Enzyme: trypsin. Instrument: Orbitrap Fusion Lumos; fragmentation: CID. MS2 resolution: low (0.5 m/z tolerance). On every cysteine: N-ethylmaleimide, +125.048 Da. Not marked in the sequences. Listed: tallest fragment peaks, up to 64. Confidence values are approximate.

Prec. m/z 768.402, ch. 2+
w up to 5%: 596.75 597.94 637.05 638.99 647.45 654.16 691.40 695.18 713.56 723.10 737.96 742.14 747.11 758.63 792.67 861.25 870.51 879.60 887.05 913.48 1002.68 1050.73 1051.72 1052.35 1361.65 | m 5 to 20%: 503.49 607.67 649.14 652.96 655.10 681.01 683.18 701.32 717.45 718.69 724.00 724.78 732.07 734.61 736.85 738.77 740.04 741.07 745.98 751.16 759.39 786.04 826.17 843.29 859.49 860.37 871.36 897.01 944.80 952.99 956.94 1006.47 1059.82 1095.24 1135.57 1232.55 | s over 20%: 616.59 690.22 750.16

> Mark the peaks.
649.14 = y5 | 786.04 = y6 +H | 843.29 = y7 +G | 1006.47 = y8 +Y | 1232.55 = y10 +PE | 616.59 = y10^2 | 690.22 = y11^2 +F | 718.69 = y12^2 +G | 750.16 = b7 | 607.67 = y10-18^2 | 751.16 = b7 13C

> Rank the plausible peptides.
VGFPEYGHTFILR (confidence 99%)